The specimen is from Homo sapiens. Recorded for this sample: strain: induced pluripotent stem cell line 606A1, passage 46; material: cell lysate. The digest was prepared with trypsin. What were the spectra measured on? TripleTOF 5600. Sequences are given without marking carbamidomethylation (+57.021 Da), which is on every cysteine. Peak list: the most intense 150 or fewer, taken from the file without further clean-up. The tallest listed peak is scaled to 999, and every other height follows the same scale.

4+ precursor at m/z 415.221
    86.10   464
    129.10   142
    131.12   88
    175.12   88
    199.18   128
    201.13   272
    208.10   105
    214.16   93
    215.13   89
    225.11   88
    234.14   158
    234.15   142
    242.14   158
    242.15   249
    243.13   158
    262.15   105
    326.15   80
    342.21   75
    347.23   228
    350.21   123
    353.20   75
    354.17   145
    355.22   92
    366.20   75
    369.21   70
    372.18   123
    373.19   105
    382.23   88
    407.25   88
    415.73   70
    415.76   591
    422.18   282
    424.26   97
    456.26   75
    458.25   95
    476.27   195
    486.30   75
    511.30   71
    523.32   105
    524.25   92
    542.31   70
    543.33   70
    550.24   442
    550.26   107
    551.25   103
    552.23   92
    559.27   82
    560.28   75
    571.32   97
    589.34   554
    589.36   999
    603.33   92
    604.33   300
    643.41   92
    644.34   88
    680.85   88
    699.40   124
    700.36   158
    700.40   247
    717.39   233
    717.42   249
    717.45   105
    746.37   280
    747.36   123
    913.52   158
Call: VTVAGLAGKDPVQCSR
Confidence: high, 99%
Mods: only the fixed ones; Molecular formula: C69H120N22O23S; Monoisotopic mass: 1656.8617 Da; Intensity explained: 23%; Cleavages seen: 8 of 15; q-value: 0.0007; From protein: Parkinson disease protein 7 (PARK7, Q99497); Neutral mass: 1656.855 Da; Order not shown by the fragments: V1-T2, V3-A4, G5-L6, A7-D10, P11-V12
Fragment annotation:
175.12,y1
262.15,y2
422.18,y3
550.24,y4
746.37,y6
559.27,y10(2+)
373.19,y10(3+)
644.34,y12(2+)
201.13,b2
550.26,y10-H2O(2+)
523.32,b6-H2O
86.10,imm. L/I